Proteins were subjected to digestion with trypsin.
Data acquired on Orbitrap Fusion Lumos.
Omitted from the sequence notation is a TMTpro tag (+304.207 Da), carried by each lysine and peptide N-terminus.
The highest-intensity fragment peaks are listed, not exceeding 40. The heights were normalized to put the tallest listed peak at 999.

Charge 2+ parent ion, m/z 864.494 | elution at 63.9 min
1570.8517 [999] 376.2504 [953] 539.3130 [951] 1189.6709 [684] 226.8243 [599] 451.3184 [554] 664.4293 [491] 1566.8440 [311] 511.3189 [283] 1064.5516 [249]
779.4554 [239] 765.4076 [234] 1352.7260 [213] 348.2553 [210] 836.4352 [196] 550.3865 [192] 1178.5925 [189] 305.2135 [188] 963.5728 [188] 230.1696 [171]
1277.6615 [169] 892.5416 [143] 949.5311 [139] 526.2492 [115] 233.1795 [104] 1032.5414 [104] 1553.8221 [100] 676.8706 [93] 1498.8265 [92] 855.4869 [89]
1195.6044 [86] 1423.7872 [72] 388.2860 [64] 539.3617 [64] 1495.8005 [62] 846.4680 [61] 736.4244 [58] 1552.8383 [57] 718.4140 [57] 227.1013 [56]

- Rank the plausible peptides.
  1. AYPEALDNVK - 99%

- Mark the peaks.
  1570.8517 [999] [unknown] 376.2504 [953] [b1] 539.3130 [951] [b2] 1189.6709 [684] [y8] 226.8243 [599] [unknown] 451.3184 [554] [y1] 664.4293 [491] [y3] 1566.8440 [311] [unknown] 511.3189 [283] [a2] 1064.5516 [249] [b7]
779.4554 [239] [y4] 765.4076 [234] [b4] 1352.7260 [213] [y9] 348.2553 [210] [a1] 836.4352 [196] [unknown] 550.3865 [192] [y2] 1178.5925 [189] [b8] 305.2135 [188] [whole tag] 963.5728 [188] [y6] 230.1696 [171] [unknown]
1277.6615 [169] [b9] 892.5416 [143] [y5] 949.5311 [139] [b6] 526.2492 [115] [int. PEALD] 233.1795 [104] [unknown] 1032.5414 [104] [unknown] 1553.8221 [100] [unknown] 676.8706 [93] [y9(2+)] 1498.8265 [92] [unknown] 855.4869 [89] [parent-H2O(2+)]
1195.6044 [86] [unknown] 1423.7872 [72] [unknown] 388.2860 [64] [unknown] 539.3617 [64] [unknown] 1495.8005 [62] [unknown] 846.4680 [61] [unknown] 736.4244 [58] [unknown] 1552.8383 [57] [unknown] 718.4140 [57] [unknown] 227.1013 [56] [int. PE]

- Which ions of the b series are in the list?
  b1, b2, b4, b6, b7, b8 and b9.